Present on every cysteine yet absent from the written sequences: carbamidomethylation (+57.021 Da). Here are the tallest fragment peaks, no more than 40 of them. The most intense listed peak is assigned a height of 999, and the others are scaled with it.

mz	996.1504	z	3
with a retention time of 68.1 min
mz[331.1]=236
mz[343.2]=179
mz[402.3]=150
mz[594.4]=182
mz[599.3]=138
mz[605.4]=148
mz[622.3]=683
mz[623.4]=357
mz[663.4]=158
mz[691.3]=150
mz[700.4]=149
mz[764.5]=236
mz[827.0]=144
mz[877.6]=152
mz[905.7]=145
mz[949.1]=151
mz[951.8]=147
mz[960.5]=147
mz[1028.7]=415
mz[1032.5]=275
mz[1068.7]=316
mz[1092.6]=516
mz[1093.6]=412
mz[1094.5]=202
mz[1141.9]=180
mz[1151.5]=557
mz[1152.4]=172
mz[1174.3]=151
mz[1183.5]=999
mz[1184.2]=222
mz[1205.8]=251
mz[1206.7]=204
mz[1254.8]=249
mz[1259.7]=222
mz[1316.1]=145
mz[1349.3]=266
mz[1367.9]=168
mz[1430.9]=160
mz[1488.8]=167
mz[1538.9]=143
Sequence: KYCGIPGEYWLGNDKISQLTNM[+15.9949]GPTK [0.99]
Modified residues: oxidation on M22; Molecular formula: C132H204N34O41S2; Monoisotopic mass: 2985.4365 Da; Precursor mass error: -2.4 ppm; Intensity explained: 56%; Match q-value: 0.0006; Neutral mass: 2985.429 Da; Residues whose order the peaks leave open: K1-I5, P6-E8, G12-N13, D14-K15, S17-Q18, N21-M22, G23-K26
Peak assignments:
y4: 402.3
y6 +NM[+15.9949]: 663.4
y7 +T: 764.5
y8 +L: 877.6
y10 +SQ: 1092.6
y11 +I: 1205.8
y21++: 1183.5
b5: 622.3
b8 +PGE: 905.7
b9 +Y: 1068.7
b10 +W: 1254.8
b11 +L: 1367.9
b13 +GN: 1538.9
y13-H2O: 1430.9
y21-H2O++: 1174.3
b5-NH3: 605.4
b5 13C: 623.4
y10 13C: 1093.6
y11 13C: 1206.7

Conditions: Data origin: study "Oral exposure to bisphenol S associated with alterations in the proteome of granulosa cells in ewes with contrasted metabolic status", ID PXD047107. organism=Ovis aries. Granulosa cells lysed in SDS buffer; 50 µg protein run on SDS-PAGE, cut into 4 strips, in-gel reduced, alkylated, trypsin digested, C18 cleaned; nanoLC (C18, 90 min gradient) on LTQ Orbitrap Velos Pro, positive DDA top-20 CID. Conditions of this sample: strain: Ile-de-France; material: granulosa cells from preovulatory follicles; fraction: gel band 1. enzyme=trypsin. Instrument | LTQ Orbitrap Velos. Fragment masses are of low resolution, good to about 0.5 m/z.